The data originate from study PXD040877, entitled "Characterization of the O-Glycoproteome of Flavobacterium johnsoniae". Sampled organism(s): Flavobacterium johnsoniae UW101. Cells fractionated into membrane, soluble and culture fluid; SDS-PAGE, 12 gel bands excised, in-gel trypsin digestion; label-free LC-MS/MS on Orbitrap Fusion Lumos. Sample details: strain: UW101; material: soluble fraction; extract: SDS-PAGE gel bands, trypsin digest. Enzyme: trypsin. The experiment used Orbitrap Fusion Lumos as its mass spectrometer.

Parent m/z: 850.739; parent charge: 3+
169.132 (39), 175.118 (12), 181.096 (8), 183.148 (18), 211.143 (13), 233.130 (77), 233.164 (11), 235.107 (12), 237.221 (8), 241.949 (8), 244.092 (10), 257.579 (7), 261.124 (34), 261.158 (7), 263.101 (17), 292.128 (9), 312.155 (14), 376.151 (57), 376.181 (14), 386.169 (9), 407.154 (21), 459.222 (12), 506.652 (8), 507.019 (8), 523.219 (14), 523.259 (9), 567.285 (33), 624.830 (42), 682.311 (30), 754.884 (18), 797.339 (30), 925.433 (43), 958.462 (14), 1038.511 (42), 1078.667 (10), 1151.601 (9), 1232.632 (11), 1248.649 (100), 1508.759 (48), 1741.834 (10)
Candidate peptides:
1. M[Oxidation]IDFIYQDPYPILKDDTQYR - secure
Modified residues: oxidation on M1
Formula: C117H172N26O36S
Matched intensity: 83%
Cleavages seen: 12 of 19
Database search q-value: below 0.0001
Protein's organism: Flavobacterium johnsoniae
Residues whose order the peaks leave open: M1-I2, I5-D8, P9-Y10, T17-Y19
Assigned peaks:
175.118  y1
567.285  y4
682.311  y5
797.339  y6
925.433  y7
1038.511  y8
1151.601  y9
1248.649  y10
624.830  y10^2
1508.759  y12
754.884  y12^2
261.124  b2
376.151  b3
523.219  b4
312.155  b3-64
459.222  b4-64
233.130  a2
183.148  PI-28 internal
211.143  PI internal
233.164  FI-28 internal
235.107  DF-28 internal
244.092  QD internal
261.158  FI internal
263.101  DF internal
292.128  YQ internal
376.181  IDF internal
407.154  YQD internal